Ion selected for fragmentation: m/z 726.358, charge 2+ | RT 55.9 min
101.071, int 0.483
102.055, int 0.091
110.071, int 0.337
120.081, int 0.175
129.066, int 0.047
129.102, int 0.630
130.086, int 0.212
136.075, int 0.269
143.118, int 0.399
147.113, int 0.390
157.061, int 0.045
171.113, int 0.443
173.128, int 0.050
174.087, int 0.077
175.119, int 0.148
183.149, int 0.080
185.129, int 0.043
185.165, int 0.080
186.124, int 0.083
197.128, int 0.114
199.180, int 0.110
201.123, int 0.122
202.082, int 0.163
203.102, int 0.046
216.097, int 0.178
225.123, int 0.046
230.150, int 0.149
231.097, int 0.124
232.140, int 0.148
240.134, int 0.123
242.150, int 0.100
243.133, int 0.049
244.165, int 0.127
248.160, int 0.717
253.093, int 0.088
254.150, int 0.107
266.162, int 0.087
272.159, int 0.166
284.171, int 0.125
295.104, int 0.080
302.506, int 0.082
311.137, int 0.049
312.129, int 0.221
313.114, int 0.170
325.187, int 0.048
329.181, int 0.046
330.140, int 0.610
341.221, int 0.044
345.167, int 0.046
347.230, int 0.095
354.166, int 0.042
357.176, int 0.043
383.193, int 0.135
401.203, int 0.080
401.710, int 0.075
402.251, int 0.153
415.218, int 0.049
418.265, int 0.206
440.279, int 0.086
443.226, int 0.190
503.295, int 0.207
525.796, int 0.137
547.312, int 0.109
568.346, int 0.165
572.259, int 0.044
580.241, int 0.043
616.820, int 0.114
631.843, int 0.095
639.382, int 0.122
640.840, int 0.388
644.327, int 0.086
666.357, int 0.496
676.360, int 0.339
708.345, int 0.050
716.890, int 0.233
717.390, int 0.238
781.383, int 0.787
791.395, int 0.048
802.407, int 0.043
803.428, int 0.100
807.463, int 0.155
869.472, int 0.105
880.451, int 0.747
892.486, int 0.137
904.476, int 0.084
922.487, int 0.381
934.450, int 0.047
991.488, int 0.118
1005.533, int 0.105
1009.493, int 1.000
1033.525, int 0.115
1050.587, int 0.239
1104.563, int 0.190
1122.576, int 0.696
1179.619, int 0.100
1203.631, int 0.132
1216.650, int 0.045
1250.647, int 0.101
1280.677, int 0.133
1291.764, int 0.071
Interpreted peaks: {"imm Q": 101.071, "imm E": 102.055, "imm Y": 136.075, "a2": 174.087, "y1": 175.119, "b2": 202.082, "y2": 232.140, "TGL-H2O internal": 254.150, "TGL internal": 272.159, "b3-H2O": 312.129, "b3-NH3": 313.114, "SQL internal": 329.181, "b3": 330.140, "y4": 402.251, "b4": 443.226, "y5": 503.295, "b5": 572.259, "y11-H2O²⁺": 616.820, "y6": 666.357, "y7": 781.383, "y8": 880.451, "y9-H2O": 991.488, "y9": 1009.493, "y10-H2O": 1104.563, "y10": 1122.576, "y11": 1250.647}
Likeliest peptide: NSQLEVDYTGLGR (99%)
Formula: C61H98N18O23
Calculated monoisotopic mass: 1450.7052 Da
Matched intensity: 42%
Bond coverage: 10 of 12

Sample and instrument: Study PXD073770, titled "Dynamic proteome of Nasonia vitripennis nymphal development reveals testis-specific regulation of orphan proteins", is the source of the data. The sample was prepared from Nasonia vitripennis. Enzymatic digestion was performed using trypsin. Note that the instrument was Q Exactive HF.